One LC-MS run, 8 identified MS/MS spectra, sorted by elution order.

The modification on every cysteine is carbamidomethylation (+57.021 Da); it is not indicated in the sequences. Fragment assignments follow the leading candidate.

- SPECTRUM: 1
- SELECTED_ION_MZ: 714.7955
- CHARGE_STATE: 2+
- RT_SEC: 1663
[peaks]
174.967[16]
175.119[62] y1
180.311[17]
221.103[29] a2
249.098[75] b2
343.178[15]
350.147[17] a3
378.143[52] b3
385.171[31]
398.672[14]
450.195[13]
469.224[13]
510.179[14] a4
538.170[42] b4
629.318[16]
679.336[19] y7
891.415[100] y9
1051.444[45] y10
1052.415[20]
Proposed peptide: (pyro)-QHECPDSAGTSTR, high

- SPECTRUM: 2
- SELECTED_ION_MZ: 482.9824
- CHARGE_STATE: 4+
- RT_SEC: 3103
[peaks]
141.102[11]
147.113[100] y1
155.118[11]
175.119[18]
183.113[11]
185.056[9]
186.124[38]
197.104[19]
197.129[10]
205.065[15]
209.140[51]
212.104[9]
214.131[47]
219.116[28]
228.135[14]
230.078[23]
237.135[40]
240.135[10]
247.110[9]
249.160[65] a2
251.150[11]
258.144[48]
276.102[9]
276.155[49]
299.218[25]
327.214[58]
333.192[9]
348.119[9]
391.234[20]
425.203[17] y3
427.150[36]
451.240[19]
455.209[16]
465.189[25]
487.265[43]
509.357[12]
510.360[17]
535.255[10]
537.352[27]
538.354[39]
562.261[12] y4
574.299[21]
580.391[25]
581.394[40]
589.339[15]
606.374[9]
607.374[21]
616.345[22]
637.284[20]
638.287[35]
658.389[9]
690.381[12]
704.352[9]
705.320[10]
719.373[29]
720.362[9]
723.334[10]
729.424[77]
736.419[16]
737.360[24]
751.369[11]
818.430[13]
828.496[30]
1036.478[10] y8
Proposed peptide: YLNVEHHFQQAHYDK, high

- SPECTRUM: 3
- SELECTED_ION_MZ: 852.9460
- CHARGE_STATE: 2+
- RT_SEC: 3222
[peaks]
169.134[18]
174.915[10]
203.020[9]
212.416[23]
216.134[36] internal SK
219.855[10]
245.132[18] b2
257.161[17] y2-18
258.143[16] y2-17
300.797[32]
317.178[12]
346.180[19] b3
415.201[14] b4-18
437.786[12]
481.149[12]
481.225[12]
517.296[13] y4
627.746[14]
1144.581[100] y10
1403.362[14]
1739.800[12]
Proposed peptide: LMTSKPQSSEVLEQK, high

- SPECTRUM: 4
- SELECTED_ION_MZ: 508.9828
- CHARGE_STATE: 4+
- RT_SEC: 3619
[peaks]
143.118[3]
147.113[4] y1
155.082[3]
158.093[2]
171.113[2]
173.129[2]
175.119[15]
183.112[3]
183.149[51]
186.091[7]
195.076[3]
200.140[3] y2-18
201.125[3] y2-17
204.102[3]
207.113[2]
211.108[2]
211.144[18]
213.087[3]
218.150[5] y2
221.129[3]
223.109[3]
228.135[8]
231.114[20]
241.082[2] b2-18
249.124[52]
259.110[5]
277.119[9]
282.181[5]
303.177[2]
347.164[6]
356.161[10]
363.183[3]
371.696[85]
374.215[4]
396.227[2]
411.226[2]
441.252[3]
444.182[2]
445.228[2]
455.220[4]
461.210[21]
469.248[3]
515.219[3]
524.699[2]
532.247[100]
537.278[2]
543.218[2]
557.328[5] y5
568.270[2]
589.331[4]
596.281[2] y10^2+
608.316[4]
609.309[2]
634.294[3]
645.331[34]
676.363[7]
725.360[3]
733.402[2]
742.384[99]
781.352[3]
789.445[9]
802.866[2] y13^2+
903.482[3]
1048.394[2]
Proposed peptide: EEVASYYHCHEAPLEAK, high
Likely also present: EFPIANGDR, charge 2, m/z 509.75; its peaks: y1 175.119, b2 277.119, y4 461.210, y5 532.247, y6 645.331, y7 742.384

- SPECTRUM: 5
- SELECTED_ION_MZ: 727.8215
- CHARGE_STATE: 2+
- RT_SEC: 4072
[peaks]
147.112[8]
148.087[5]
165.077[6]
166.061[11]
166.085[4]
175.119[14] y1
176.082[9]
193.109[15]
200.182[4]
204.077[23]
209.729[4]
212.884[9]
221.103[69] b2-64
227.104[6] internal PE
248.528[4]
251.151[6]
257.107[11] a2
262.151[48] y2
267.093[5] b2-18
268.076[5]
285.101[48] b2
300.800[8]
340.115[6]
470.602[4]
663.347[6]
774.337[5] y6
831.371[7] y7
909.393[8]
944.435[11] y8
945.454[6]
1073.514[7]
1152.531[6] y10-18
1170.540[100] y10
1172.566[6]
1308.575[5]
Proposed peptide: M(ox)HPELGSFYDSR, very high

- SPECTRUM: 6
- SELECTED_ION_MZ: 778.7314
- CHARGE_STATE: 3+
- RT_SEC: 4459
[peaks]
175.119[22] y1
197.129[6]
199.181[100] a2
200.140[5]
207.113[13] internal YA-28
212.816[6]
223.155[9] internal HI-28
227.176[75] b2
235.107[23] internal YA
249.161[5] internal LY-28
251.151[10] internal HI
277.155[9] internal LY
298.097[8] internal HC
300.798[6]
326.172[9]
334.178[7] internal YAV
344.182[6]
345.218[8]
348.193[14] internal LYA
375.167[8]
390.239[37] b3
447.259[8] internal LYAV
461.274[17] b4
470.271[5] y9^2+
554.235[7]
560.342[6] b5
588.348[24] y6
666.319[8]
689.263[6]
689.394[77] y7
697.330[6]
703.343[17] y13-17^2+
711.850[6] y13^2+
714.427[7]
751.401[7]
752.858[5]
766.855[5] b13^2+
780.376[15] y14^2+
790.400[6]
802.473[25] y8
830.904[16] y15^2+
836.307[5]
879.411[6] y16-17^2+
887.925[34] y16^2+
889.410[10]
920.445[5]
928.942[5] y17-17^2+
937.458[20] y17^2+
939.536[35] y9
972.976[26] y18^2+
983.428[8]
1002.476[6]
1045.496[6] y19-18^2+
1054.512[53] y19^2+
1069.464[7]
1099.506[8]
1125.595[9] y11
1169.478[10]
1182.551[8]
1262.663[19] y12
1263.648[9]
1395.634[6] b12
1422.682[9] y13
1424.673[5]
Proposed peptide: LLYAVNTHCHADHITGSGVLR, very high

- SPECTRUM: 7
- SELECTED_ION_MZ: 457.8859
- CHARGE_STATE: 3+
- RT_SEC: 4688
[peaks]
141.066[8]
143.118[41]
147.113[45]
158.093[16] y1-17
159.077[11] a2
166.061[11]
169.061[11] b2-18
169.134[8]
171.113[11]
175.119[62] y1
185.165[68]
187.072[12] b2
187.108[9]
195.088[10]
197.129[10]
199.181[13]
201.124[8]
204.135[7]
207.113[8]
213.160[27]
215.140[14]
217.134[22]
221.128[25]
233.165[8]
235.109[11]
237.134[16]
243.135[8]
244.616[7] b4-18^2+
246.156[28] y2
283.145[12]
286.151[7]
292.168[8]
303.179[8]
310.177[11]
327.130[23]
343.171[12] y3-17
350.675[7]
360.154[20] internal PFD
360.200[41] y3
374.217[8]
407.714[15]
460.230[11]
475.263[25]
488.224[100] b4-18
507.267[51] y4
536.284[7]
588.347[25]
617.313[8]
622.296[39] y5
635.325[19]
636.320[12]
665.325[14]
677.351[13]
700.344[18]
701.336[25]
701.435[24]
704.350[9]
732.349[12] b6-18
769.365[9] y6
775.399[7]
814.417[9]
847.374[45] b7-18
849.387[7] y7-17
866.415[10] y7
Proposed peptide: EGYRPFDFNAR, very high

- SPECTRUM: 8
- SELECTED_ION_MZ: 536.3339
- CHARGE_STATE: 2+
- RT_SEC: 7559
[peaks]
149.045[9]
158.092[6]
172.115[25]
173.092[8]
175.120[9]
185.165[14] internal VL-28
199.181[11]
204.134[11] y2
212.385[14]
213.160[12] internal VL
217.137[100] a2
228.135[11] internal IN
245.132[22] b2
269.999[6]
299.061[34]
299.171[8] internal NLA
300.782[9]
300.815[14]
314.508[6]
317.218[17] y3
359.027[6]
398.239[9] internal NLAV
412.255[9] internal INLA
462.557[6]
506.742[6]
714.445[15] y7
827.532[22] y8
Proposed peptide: MIINLAVLGK, high

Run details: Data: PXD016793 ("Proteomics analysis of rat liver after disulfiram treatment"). Origin (species): Rattus norvegicus. Liver homogenized in sodium deoxycholate buffer, reduced/alkylated (TCEP, chloroacetamide), trypsin digested, SDB-RPS StageTip cleanup; nanoLC C18 120 min gradient, Q Exactive HF-X DDA top20 HCD positive mode; MaxQuant LFQ. Sample details: strain: Sprague-Dawley; material: liver; treatment: disulfiram; dose: 100 mg/kg body weight; medium: standard diet; time: 12 weeks. Digestion: trypsin. The experiment used HCD for fragmentation.